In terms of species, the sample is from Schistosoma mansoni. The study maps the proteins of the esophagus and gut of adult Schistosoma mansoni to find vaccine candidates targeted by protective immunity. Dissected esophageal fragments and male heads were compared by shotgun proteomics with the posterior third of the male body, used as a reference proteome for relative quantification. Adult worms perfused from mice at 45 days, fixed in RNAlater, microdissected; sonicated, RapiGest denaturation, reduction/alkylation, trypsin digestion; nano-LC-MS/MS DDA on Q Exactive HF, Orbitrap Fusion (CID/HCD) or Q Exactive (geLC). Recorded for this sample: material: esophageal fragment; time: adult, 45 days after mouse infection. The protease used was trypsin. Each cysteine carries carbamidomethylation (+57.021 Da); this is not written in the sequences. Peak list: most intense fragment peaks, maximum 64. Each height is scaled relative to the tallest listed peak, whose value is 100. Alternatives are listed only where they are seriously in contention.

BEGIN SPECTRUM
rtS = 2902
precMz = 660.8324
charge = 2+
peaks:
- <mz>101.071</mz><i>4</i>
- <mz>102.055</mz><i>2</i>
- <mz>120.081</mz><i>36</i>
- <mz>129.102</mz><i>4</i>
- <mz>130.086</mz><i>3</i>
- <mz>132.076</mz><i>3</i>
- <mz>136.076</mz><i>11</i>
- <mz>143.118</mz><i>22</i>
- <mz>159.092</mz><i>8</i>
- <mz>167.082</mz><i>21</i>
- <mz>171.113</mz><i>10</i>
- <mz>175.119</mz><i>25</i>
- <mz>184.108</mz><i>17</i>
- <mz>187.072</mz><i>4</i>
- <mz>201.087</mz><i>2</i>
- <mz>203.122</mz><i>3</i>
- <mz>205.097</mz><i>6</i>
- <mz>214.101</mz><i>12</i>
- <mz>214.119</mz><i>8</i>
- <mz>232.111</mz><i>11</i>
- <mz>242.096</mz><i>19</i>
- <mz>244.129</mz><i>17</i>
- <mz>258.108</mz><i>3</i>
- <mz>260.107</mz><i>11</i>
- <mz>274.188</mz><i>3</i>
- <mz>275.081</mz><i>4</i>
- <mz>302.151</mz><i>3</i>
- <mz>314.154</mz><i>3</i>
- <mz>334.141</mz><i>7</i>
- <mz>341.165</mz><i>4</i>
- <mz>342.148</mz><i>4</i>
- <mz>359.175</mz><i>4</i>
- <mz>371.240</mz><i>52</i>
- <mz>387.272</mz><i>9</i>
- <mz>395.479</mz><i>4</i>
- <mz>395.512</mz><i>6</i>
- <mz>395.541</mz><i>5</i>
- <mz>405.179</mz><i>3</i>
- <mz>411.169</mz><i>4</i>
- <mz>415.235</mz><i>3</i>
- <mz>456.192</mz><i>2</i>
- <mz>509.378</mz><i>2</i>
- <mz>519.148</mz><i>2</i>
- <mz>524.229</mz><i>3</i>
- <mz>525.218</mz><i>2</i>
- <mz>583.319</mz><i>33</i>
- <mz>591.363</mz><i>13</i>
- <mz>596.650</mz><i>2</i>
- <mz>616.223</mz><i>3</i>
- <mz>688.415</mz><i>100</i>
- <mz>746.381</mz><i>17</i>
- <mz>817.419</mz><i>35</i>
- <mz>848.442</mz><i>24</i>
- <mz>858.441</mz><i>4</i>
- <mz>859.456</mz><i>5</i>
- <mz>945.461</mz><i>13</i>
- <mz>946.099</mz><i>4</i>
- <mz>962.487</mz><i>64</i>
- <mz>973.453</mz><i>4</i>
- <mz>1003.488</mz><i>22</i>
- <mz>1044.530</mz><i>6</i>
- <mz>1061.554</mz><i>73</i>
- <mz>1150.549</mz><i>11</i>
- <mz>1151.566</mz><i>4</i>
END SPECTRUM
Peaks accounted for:
| m/z | ion |
|---|---|
| 175.119 | y(1) |
| 274.188 | y(2) |
| 387.272 | y(3) |
| 591.363 | y(5) |
| 688.415 | y(6) |
| 848.442 | y(7) |
| 962.487 | y(8) |
| 1061.554 | y(9) |
| 260.107 | b(2) |
| 359.175 | b(3) |
| 945.461 | y(8)-NH3 |
| 1044.530 | y(9)-NH3 |
| 242.096 | b(2)-H2O |
| 341.165 | b(3)-H2O |
| 342.148 | b(3)-NH3 |
| 456.192 | b(4)-NH3 |
| 616.223 | b(5)-NH3 |
| 101.071 | a(1) |
| 232.111 | a(2) |
| 205.097 | GF internal |
| 214.119 | VN internal |
| 275.081 | NC internal |
| 302.151 | PGF internal |
| 415.235 | PGFL internal |
| 120.081 | imm. F |
Proposed sequence: QMVNCPGFLVR 0.99
Modifications: only the fixed ones | Molecular formula: C57H93N17O15S2 | Error: +1.8 ppm | Share of listed intensity explained: 55% | Backbone bonds with an ion: 8 of 10 | Order not shown by the fragments: Q1-M2, G7-F8